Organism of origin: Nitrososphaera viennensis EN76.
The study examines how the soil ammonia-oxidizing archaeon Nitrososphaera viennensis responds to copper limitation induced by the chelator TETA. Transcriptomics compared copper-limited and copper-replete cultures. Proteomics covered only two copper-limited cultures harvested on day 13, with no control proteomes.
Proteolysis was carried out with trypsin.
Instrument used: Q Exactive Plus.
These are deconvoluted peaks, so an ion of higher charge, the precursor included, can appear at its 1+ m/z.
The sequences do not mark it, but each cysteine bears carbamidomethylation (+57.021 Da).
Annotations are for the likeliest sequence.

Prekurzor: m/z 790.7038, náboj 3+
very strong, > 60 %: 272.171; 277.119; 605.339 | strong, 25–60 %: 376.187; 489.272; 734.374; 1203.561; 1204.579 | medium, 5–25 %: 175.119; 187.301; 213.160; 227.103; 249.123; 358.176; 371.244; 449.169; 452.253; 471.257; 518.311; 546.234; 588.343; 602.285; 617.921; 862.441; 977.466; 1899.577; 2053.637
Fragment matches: 175.119 is y1 | 272.171 is y2 | 371.244 is y3 | 518.311 is y4 | 605.339 is y5 | 734.374 is y6 | 862.441 is y7 | 977.466 is y8 | 1203.561 is y10 | 602.285 is y10++ | 277.119 is b2 | 376.187 is b3 | 489.272 is b4 | 588.343 is b5 | 358.176 is b3-H2O | 471.257 is b4-H2O | 249.123 is a2 | 213.160 is int(VI) | 227.103 is int(PE) | 449.169 is int(GEFD)
Top candidate: EFVIVMGEFDPEDQESFVPR, 99%
Elemental formula: C107H156N24O35S | Error: +0.4 ppm | Share of listed intensity explained: 84% | Backbone bonds with an ion: 13 of 19 | Protein match: Copper-containing nitrite reductase (aniA, A0A060HSA2) | Position in protein: 192-211 | Organism: Nitrososphaera viennensis | Precursor neutral mass: 2369.090 Da